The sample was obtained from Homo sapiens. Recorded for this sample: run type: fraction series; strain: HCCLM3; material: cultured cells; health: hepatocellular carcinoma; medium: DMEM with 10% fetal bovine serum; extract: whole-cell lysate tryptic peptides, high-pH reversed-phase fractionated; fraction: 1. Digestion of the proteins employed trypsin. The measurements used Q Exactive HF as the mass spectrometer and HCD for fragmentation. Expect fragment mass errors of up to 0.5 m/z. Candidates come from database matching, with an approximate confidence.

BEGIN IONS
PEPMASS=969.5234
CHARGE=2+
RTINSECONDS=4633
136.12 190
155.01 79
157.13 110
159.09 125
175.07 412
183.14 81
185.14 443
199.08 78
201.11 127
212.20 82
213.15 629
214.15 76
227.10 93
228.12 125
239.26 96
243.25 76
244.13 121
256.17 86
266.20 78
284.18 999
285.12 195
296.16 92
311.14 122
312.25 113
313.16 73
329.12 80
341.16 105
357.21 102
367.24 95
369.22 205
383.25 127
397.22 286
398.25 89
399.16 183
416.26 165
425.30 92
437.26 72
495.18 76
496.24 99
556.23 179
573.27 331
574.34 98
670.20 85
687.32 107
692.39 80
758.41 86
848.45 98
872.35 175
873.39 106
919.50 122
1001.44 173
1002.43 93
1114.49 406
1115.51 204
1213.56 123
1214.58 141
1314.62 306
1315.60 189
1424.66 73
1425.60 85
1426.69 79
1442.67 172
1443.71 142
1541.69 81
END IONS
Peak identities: y1 +R (175.07) | y4 +PWD (573.27) | y5 +N (687.32) | y6 +A (758.41) | y7 +N (872.35) | y8 +E (1001.44) | y9 +I (1114.49) | y10 +V (1213.56) | y11 +T (1314.62) | y12 +Q (1442.67) | y13 +V (1541.69) | b2 +LV (213.15) | b3 +A (284.18) | b4 +L (397.22) | b5 +V (496.24) | y1-H2O (157.13) | y4-NH3 (556.23) | y5-NH3 (670.20) | y12-H2O (1424.66) | b3-H2O (266.20) | b9-H2O (919.50) | a2 (185.14) | a3 (256.17) | a4 (369.22) | Imm-W (159.09) | b4+i (398.25) | y4+i (574.34) | y7+i (873.39) | y8+i (1002.43) | y9+i (1115.51) | y11+i (1315.60) | y12+i (1443.71)
Interpretation: LVALVQTVIENANPWDR
Estimated confidence: 99%
Modified residues: none
Molecular formula: C87H140N24O26
Mass error: -2.5 ppm
Intensity explained: 67%
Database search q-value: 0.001
From protein: Tudor domain-containing protein 7 (TDRD7, Q8NHU6)
Order not fixed by the main ion series: L1-V2, P14-D16